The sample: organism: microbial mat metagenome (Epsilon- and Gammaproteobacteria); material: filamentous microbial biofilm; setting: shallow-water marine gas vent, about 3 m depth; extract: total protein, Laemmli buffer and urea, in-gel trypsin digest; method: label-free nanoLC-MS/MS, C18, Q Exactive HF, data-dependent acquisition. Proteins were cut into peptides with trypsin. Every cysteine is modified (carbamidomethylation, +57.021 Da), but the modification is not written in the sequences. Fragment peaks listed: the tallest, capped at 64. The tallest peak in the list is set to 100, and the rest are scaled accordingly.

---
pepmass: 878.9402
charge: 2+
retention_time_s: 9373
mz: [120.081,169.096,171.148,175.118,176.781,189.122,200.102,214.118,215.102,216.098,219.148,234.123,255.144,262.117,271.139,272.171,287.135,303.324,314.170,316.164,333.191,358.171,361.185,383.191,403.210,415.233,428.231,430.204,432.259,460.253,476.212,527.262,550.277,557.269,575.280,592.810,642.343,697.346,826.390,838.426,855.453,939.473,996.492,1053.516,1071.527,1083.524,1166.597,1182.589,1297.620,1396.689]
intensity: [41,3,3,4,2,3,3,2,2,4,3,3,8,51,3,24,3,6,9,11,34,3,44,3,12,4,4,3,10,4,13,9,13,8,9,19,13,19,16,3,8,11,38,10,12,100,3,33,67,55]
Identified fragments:
mz,ion
1083.524,y9
1297.620,y11
1396.689,y12
262.117,b3
361.185,b4
120.081,imm. F
996.492,y8
333.191,a4
1182.589,y10
272.171,y2
697.346,y5
826.390,y6
550.277,y4
403.210,y3
939.473,y7
432.259,a5
314.170,int(VVD)
575.280,b6
557.269,b6-H2O
255.144,y2-NH3
460.253,b5
175.118,y1
234.123,a3
215.102,int(VD)
Sequences that fit:
1) GGFVVDVSGLEFFMPR	high, 99%
Modifications: none
Calculated monoisotopic mass: 1755.8654 Da
Precursor error: +0.2 ppm
Explained intensity: 80%
Bonds covered: 13 of 15
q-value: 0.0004
Neutral mass: 1755.866 Da
Order not shown by the fragments: G1-F3